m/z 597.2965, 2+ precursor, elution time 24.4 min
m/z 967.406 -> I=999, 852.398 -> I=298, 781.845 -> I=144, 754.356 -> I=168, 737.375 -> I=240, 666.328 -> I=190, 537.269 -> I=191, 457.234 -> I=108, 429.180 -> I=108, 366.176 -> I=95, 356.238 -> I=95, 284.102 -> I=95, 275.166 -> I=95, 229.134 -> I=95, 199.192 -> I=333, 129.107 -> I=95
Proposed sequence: LIDDAEAQYR [high]
Elemental formula: C51H80N14O19
Mass error: +5.0 ppm
Share of listed intensity explained: 60%
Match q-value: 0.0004
Observed mass: 1192.578 Da
Stretches of unproven order: A7-R10
Peak identities: 967.406 y8, 852.398 y7, 737.375 y6, 537.269 y4, 666.328 y5, 457.234 b4

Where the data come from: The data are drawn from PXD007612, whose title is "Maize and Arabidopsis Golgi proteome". Species in the dataset: Arabidopsis thaliana and Zea mays. Proteolysis was carried out with trypsin. MS instrument: TripleTOF 5600.